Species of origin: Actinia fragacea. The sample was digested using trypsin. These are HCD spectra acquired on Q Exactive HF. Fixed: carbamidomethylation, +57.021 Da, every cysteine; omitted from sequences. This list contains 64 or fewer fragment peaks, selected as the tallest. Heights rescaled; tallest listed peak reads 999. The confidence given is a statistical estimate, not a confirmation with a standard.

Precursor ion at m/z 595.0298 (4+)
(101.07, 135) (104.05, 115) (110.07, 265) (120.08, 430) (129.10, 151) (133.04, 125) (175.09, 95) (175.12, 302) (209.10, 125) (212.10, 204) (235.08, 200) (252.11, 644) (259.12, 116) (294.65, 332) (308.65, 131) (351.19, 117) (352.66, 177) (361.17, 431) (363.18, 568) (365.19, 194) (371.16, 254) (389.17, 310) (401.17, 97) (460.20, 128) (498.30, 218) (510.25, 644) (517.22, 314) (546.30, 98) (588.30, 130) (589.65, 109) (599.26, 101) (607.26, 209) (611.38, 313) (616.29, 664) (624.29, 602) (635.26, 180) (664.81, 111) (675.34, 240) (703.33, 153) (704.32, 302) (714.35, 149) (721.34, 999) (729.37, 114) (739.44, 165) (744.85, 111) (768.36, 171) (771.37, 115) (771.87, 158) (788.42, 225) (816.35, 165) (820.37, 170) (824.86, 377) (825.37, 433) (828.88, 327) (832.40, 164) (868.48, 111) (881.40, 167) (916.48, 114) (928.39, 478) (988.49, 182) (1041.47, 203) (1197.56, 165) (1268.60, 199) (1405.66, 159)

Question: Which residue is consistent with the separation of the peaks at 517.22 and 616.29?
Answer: The spacing of 99.07 matches valine (V), whose residue mass is 99.07.

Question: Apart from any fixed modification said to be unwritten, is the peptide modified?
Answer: No.

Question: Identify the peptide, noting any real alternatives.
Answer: NHHAGVICERPGVNDPNFGMR, 99%

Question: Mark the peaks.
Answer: {"y6": 721.34, "b6": 616.29, "b2": 252.11, "y4": 510.25, "y5": 624.29, "y3": 363.18, "y14++ isotope": 825.37, "y6++": 361.17, "Imm-F": 120.08, "y14++": 824.86, "b15++": 828.88, "b5": 517.22, "b3": 389.17, "y1": 175.12, "y6-NH3": 704.32, "Imm-H": 110.07, "b3-H2O": 371.16, "y5-NH3": 607.26, "internal-PN": 212.10, "b2-NH3": 235.08, "b7++": 365.19, "y6-NH3++": 352.66, "b15-NH3++": 820.37, "y15++": 881.40, "y14-NH3++": 816.35, "b14++ isotope": 771.87, "b13++": 714.35, "b6++": 308.65, "a6": 588.30, "b4": 460.20, "internal-HA": 209.10, "Imm-C(cam)": 133.04, "b5++": 259.12, "Imm-M": 104.05, "b14++": 771.37, "b7": 729.37, "y13++": 744.85, "b12++": 664.81, "b6-NH3": 599.26}

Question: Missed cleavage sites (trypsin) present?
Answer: None present.

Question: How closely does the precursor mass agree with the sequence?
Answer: The expected m/z is 595.0314, making the error -2.6 ppm.

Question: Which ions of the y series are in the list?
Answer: y1, y3, y4, y5, y6, y13, y14 and y15.

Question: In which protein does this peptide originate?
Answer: LOW QUALITY PROTEIN: scavenger receptor cysteine-rich domain superfamily protein-like (LOC116287676, A0A6P8H440, Actinia tenebrosa), residues 818 to 838; the same sequence is also encoded elsewhere (other genes: 3).